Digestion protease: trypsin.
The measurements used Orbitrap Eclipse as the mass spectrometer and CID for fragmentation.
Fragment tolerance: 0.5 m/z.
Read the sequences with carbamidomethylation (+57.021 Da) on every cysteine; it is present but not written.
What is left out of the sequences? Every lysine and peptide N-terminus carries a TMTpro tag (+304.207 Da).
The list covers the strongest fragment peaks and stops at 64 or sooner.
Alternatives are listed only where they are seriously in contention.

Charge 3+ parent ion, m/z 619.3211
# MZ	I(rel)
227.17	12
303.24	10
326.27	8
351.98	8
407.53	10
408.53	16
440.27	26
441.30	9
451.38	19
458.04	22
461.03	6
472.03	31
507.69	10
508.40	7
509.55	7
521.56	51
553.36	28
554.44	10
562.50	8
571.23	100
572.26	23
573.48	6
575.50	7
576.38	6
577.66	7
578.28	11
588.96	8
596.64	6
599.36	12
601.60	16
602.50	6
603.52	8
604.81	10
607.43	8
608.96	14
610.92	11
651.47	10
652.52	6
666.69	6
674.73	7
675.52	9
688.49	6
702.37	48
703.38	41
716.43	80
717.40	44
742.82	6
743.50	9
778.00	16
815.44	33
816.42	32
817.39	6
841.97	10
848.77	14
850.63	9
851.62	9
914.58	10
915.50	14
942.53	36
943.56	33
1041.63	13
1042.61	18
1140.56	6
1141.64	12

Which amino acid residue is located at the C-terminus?
R = arginine.

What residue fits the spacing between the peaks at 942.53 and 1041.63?
The peaks are 99.10 apart, matching valine (V) with residue mass 99.07.

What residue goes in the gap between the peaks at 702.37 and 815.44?
Measured gap 113.07 versus residue mass 113.08: a match to leucine or isoleucine (L/I).

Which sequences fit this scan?
TFYPEVLMMHQR, probability 0.99

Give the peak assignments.
- 303.24: y2
- 351.98: y5(2+)
- 408.53: y6(2+)
- 440.27: y3
- 441.30: y3 13C
- 458.04: y7(2+)
- 472.03: b5(2+)
- 521.56: b6(2+)
- 553.36: b2
- 554.44: b2 13C
- 571.23: y4
- 572.26: y4 13C
- 688.49: a3
- 702.37: y5
- 716.43: b3
- 717.40: b3 13C
- 815.44: y6
- 914.58: y7 or a5
- 942.53: b5
- 1041.63: b6
- 1140.56: y9

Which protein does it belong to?
Zinc finger protein 217 (ZNF217, O75362), residues 719 to 730.